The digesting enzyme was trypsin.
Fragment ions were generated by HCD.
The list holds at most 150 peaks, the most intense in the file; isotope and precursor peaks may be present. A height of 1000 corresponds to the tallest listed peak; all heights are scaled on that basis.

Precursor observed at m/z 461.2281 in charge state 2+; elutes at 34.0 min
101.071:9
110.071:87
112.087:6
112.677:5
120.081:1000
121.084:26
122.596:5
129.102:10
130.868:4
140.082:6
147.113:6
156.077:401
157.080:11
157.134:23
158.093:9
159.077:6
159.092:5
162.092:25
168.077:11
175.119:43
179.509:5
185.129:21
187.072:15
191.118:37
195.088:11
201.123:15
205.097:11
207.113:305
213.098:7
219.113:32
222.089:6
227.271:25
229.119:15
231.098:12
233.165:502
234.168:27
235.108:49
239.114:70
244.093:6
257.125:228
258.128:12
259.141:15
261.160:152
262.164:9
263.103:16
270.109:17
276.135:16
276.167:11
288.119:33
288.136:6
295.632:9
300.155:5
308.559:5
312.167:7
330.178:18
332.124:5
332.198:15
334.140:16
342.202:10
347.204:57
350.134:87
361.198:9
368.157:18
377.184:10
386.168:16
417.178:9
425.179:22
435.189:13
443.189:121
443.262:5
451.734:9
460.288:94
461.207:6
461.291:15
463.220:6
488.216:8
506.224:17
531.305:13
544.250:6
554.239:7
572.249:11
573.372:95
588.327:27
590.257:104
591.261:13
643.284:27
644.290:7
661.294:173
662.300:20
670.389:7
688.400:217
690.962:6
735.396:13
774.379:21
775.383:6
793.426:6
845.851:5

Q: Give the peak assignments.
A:
156.077 → y1 +H
257.125 → y2 +T
386.168 → y3 +E
443.189 → y4 +G
590.257 → y5 +F
295.632 → y5^2+
661.294 → y6 +A
774.379 → y7 +L
261.160 → b2 +FL
332.198 → b3 +A
239.114 → y2-H2O
368.157 → y3-H2O
425.179 → y4-H2O
572.249 → y5-H2O
643.284 → y6-H2O
233.165 → a2
157.134 → int. LA-CO
159.077 → int. GE-CO
185.129 → int. LA
187.072 → int. GE
191.118 → int. AF-CO
205.097 → int. FG
219.113 → int. AF
231.098 → int. ET
270.109 → int. GET-H2O
276.135 → int. AFG
288.119 → int. GET
334.140 → int. FGE
435.189 → int. FGET
110.071 → imm H
120.081 → imm F
121.084 → imm F iso1
157.080 → y1 iso1
234.168 → a2 iso1
258.128 → y2 iso1
262.164 → b2 iso1
591.261 → y5 iso1
644.290 → y6-H2O iso1
662.300 → y6 iso1
775.383 → y7 iso1

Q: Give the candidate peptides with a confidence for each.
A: FLAFGETH
Probability: 99%

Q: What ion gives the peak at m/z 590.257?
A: m/z 590.257 corresponds to y5, i.e. the last 5 residues (FGETH), charge 1+.